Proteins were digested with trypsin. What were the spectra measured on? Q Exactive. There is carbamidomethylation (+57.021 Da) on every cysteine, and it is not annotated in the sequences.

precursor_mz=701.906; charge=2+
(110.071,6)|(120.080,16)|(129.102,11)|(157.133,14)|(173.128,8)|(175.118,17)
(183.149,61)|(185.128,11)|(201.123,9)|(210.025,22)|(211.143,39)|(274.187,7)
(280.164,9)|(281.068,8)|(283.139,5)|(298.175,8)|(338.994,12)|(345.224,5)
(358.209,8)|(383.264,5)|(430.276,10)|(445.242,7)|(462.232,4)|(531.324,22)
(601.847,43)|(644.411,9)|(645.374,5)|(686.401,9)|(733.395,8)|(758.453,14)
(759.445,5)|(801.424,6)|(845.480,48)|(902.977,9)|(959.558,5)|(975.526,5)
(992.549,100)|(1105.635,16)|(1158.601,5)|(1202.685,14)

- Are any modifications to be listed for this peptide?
  No.

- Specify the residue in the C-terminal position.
  R = arginine.

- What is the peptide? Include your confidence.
  LSPIFSNITGVVR 99%

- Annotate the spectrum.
  F immonium = 120.08, a2+ = 173.13, y1+ = 175.12, internal PI-CO = 183.15, b2+ = 201.12, internal PI = 211.14, y2+ = 274.19, b3-H2O+ = 280.16, b3+ = 298.18, internal PIF = 358.21, y4+ = 430.28, internal SPIF = 445.24, internal IFSN = 462.23, y5+ = 531.32, y11++ = 601.85, y6+ = 644.41, y7+ = 758.45, y8+ = 845.48, y9-NH3+ = 975.53, y9+ = 992.55, y10+ = 1105.64, y11+ = 1202.69

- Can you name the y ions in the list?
  y1, y2, y4, y5, y6, y7, y8, y9, y10 and y11.

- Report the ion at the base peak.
  The signal at m/z 992.549 corresponds to y9+, namely the last 9 residues (FSNITGVVR), charge 1+.